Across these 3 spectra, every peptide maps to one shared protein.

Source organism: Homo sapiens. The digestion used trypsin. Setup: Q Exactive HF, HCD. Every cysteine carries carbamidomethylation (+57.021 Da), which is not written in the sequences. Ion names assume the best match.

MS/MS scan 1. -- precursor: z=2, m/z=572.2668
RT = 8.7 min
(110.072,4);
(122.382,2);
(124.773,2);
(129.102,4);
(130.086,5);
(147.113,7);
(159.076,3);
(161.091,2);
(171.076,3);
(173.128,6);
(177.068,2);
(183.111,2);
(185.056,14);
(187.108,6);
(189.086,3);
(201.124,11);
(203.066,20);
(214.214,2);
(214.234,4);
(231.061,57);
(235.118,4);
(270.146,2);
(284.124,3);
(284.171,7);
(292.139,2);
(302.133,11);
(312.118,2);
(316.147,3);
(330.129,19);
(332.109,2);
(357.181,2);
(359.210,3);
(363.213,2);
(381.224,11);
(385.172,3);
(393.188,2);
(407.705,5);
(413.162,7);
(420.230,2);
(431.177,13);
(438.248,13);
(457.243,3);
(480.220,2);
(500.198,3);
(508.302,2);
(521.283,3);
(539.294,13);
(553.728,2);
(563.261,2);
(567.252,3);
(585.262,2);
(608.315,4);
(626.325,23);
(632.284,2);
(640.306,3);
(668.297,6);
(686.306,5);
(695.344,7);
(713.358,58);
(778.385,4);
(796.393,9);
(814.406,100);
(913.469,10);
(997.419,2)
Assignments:
y1 +K	147.11
y2 +H	284.17
y3 +P	381.22
y4 +G	438.25
y5 +T	539.29
y6 +S	626.33
y7 +S	713.36
y7^2	357.18
y8 +T	814.41
y8^2	407.71
y9 +V	913.47
y9^2	457.24
b2 +DD	231.06
b3 +V	330.13
b4 +T	431.18
b10	997.42
y1-H2O	129.10
y1-NH3	130.09
y3-H2O	363.21
y5-H2O	521.28
y6-H2O	608.32
y7-H2O	695.34
y8-H2O	796.39
b3-H2O	312.12
b4-H2O	413.16
b5-H2O	500.20
a2	203.07
a3	302.13
prec-H2O^2	563.26
internal TG	159.08
internal TS-CO	161.09
internal TS-H2O	171.08
internal VT-CO	173.13
internal VT-H2O	183.11
internal TS	189.09
internal VT	201.12
internal PH	235.12
internal GPH	292.14
internal DVT	316.15
internal TGPH	393.19
imm. H	110.07
Proposed peptide: DDVTSSTGPHK (confidence 99%)

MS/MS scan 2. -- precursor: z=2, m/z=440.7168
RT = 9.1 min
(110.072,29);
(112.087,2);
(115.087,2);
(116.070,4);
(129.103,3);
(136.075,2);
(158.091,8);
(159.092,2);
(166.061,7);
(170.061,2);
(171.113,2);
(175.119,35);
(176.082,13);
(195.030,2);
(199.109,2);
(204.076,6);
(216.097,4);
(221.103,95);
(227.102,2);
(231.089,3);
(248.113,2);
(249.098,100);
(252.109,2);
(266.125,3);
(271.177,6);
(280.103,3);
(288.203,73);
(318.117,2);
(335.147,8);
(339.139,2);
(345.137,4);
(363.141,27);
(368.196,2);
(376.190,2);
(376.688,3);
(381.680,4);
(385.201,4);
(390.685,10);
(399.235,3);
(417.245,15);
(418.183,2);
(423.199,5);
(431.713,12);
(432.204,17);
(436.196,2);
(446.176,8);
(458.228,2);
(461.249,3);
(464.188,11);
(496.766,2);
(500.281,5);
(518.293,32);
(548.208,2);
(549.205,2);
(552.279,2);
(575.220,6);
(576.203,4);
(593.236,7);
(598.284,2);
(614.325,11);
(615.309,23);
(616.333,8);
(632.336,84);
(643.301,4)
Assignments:
y1 +R	175.12
y2 +I	288.20
y3 +E	417.25
y4 +T	518.29
y5 +N	632.34
y6^2 +H	385.20
b2 +[-17.0265]-QH	249.10
b3 +N	363.14
b4 +T	464.19
b5 +E	593.24
y1-NH3	158.09
y2-NH3	271.18
y3-H2O	399.24
y4-H2O	500.28
y5-H2O	614.33
y5-NH3	615.31
y6-NH3^2	376.69
b2-H2O	231.09
b4-H2O	446.18
b5-H2O	575.22
b5-NH3	576.20
a2	221.10
a3	335.15
a4	436.20
prec-H2O^2	431.71
prec-NH3^2	432.20
internal NT	216.10
internal HN	252.11
internal NTE	345.14
imm. H	110.07
imm. R-NH3	112.09
Proposed peptide: [-17.0265]-QHNTEIR (confidence 99%)

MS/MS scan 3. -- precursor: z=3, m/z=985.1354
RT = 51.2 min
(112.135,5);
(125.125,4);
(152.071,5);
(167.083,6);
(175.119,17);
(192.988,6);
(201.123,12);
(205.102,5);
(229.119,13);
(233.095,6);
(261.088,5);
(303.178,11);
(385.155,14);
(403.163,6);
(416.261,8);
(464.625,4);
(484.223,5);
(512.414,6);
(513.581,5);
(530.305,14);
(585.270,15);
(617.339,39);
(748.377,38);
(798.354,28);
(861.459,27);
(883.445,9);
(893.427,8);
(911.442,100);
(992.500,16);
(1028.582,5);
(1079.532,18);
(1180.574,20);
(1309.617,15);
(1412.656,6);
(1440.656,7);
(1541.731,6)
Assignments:
y1 +R	175.12
y2 +Q	303.18
y3 +I	416.26
y4 +N	530.31
y5 +S	617.34
y6 +M	748.38
y7 +I	861.46
y8 +M	992.50
y9 +S	1079.53
y10 +T	1180.57
y11 +E	1309.62
y12 +M	1440.66
y13 +T	1541.73
b8	798.35
b9 +I	911.44
b14	1412.66
b9-H2O	893.43
a9	883.45
internal VT	201.12
internal TM-CO	205.10
internal TM	233.10
internal ME	261.09
internal PSMS	403.16
Proposed peptide: HSAGNSMLIPSMSVTMETSMIMSNIQR (confidence 90%)

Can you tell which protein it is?
FK506-binding protein 15 (FKBP15, Q5T1M5).

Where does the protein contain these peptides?
QHNTEIR (514-520), HSAGNSMLIPSMSVTMETSMIMSNIQR (543-569), DDVTSSTGPHK (1126-1136).

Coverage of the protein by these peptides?
The protein has 1219 residues and they cover 45 of them (4%).